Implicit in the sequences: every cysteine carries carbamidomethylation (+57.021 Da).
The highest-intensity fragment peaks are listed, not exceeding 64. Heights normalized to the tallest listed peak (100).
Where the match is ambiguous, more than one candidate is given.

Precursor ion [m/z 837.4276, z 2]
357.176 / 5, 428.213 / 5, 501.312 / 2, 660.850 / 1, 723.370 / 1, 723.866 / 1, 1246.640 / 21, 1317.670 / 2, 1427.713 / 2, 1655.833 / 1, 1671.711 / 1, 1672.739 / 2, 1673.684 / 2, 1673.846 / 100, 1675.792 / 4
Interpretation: DIQAPPASEYTPTRK
Chance of being right: 0.90
Molecular formula: C73H116N20O25; Precursor error: -0.8 ppm; Share of listed intensity explained: 92%; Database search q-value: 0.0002; Source protein: Exosortase system-associated protein, TIGR04073 family (Amuc_0794, B2UQ93); Residues: 21-35; Neutral mass: 1672.841 Da; Specificity: one end was not made by the enzyme
Marked peaks:
m/z 357.176: b3
m/z 428.213: b4
m/z 501.312: y4
m/z 723.370: y13++
m/z 723.866: y13++ 13C
m/z 1246.640: y11
m/z 1317.670: y12
m/z 1427.713: y13-H2O
m/z 1673.846: precursor

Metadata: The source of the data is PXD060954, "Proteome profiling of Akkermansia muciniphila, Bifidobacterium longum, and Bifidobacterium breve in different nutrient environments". The analysed material came from Akkermansia muciniphila ATCC BAA-835. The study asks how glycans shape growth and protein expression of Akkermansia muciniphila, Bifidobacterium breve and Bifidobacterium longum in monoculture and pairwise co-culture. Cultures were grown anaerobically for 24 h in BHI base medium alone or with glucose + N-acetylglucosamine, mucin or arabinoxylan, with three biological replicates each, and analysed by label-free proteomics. The sample: strain: ATCC BAA-835; treatment: monoculture; medium: BHI base medium; material: cell pellet; time: 24 h. The protease here was trypsin. Measured on timsTOF Pro.